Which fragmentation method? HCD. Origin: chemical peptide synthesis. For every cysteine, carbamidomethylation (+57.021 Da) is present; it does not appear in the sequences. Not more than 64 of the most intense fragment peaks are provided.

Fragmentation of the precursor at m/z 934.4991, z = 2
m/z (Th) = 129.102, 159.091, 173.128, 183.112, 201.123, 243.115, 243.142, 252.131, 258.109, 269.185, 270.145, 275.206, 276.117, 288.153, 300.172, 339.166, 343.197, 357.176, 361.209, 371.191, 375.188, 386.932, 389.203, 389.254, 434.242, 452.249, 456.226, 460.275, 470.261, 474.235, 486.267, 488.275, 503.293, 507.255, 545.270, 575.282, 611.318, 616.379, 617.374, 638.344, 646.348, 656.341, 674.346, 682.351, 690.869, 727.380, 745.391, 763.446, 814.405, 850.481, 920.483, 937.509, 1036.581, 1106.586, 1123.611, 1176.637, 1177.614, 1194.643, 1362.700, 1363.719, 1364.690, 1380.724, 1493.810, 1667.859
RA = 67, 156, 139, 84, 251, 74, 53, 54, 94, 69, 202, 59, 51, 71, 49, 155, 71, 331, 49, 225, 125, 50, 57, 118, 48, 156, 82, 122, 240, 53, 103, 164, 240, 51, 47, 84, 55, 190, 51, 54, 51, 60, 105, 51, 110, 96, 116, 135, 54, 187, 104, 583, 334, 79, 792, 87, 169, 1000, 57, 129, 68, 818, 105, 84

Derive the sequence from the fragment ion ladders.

Neutral precursor mass: 1866.984 Da, from m/z 934.4991 at charge 2+.

y series, C-terminal residue first, counted from water plus a proton (19.018):
y2 275.206: +256.188 = a gap consistent with K + K
y3 389.254: +114.048 = N
y4 503.293: +114.039 = N
y5 616.379: +113.086 = L/I
y6 763.446: +147.067 = F
y7 850.481: +87.035 = S
y8 937.509: +87.028 = S
y9 1036.581: +99.072 = V
y10 1123.611: +87.030 = S
y11 1194.643: +71.032 = A
y12 1380.724: +186.081 = W
y13 1493.810: +113.086 = L/I
y15 1667.859: +174.049 = a gap consistent with S + S
Remainder from the last y ion to MH+: 200.13 = maybe L/I + S, or T + V; order not shown

b ions: N-terminus first, starting mass one proton (1.007):
b2 201.123: +200.116 = maybe L/I + S, or T + V; order not shown
b3 288.153: +87.030 = S
b4 375.188: +87.035 = S
b5 488.275: +113.087 = L/I
b6 674.346: +186.071 = W
b7 745.391: +71.045 = A

The steps fix <200.116>SSLWASVSSFLNN<256.188>, where a mass stands for residues that they leave open. L = Leu or Ile.

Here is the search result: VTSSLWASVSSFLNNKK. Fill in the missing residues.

VT accounts for the 200.116 gap (calc. 200.116).
KK accounts for the 256.188 gap (calc. 256.190).
Whole peptide: calculated 1866.984 Da, measured 1866.984.

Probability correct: 99%
Matched peaks: 129.102 y1-H2O | 159.091 immonium W | 173.128 a2 | 183.112 b2-H2O | 201.123 b2 | 258.109 TSS-H2O internal | 270.145 b3-H2O | 275.206 y2 | 276.117 TSS internal | 288.153 b3 | 300.172 LW internal | 357.176 b4-H2O | 375.188 b4 | 389.203 TSSL internal | 389.254 y3 | 460.275 a5 | 470.261 b5-H2O | 474.235 SSLW internal | 486.267 y4-NH3 | 488.275 b5 | 503.293 y4 | 616.379 y5 | 656.341 b6-H2O | 674.346 b6 | 682.351 y12-NH3++ | 690.869 y12++ | 727.380 b7-H2O | 745.391 b7 | 763.446 y6 | 814.405 b8-H2O | 850.481 y7 | 920.483 y8-NH3 | 937.509 y8 | 1036.581 y9 | 1106.586 y10-NH3 | 1123.611 y10 | 1176.637 y11-H2O | 1177.614 y11-NH3 | 1194.643 y11 | 1362.700 y12-H2O | 1363.719 y12-NH3 | 1380.724 y12 | 1493.810 y13 | 1667.859 y15